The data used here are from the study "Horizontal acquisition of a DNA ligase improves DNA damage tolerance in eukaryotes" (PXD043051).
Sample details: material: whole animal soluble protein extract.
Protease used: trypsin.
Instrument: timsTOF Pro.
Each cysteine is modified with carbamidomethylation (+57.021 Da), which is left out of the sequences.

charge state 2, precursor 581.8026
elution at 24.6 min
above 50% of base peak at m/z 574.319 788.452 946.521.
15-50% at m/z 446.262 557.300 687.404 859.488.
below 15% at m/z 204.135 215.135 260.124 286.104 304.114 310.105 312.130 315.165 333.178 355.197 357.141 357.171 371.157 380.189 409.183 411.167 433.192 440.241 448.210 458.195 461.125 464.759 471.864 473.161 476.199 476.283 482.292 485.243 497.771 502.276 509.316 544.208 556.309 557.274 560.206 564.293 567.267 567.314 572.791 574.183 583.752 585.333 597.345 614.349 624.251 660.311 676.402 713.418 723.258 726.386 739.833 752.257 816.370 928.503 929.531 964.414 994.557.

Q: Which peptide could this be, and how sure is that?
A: SESATIQLEGK
Estimated probability: 0.99

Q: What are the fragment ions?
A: y2 +GK (204.135), y3 +E (333.178), y4 +L (446.262), y5 +Q (574.319), y6 +I (687.404), y7 +T (788.452), y8 +A (859.488), y9 +S (946.521), b3 +SES (304.114), b5 +AT (476.199), y3-H2O (315.165), y5-H2O (556.309), y9-H2O (928.503), y9-H2O++ (464.759), b3-H2O (286.104), b4-H2O (357.141), precursor-H2O++ (572.791), int. SAT (260.124)

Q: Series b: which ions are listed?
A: b3 and b5.

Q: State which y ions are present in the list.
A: y2, y3, y4, y5, y6, y7, y8 and y9.

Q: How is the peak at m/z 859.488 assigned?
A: That peak, m/z 859.488, is y8: the last 8 residues (ATIQLEGK), charge 1+.